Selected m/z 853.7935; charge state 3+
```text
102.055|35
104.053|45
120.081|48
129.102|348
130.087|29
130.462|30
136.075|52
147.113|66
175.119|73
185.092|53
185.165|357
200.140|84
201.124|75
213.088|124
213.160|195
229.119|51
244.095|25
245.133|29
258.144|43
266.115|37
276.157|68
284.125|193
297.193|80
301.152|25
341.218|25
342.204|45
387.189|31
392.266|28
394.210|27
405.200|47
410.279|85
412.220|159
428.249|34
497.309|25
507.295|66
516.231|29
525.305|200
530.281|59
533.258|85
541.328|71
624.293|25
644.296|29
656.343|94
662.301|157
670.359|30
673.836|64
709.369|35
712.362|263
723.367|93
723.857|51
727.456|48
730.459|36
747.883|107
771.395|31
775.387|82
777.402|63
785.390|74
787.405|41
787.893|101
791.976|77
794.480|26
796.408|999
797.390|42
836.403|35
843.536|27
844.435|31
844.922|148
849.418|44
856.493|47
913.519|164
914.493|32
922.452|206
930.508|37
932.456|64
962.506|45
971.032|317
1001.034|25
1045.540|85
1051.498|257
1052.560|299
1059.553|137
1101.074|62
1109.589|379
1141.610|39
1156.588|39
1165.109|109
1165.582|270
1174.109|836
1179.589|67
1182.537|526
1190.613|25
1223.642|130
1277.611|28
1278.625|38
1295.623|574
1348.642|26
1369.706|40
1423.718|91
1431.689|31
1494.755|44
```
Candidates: {"IVENYDNEENLRNILNLISKR": "99%"}
Modifications: none
Formula: C110H183N33O37
Calculated monoisotopic mass: 2558.3453 Da
Error: +5.2 ppm
Intensity explained: 30%
Cleavages seen: 12 of 20
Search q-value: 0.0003
From protein: 4-phosphopantoate--beta-alanine ligase (MMP1306, Q6LXP3)
Location: 226-246
Protein's organism: Methanococcus maripaludis
Neutral mass: 2558.359 Da
Residues the ladder does not order: N10-I14, N16-K20
Fragment assignments: 102.055 imm. E; 136.075 imm. Y; 175.119 y1+; 185.165 a2+; 213.160 b2+; 341.218 internal NIL; 342.204 b3+; 428.249 internal NLIS; 727.456 y12++; 730.459 y6+; 791.976 y13++; 843.536 y7+; 856.493 y14++; 913.519 y15++; 971.032 y16++; 1052.560 y17++; 1101.074 y18-NH3++; 1109.589 y18++; 1165.109 y19-H2O++; 1174.109 y19++; 1223.642 y20++
Probably mixed in: KLEPNVITMDVEMPIMNGIDATK (3+, m/z 853.77): 147.113 y1+; 794.480 b7+; 849.418 y8+; 962.506 y9+; 1059.553 y10+; 1369.706 b12+

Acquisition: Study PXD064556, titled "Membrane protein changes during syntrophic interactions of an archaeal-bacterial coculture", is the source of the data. Organisms in this study: Nitratidesulfovibrio vulgaris str. Hildenborough and Methanococcus maripaludis S2. Sample details: treatment: monoculture; material: whole cells; medium: CCMA medium, anaerobic, 37 °C; time: stationary phase. Digestion: trypsin. The instrument in this experiment was Orbitrap Exploris 480; ions were fragmented by HCD.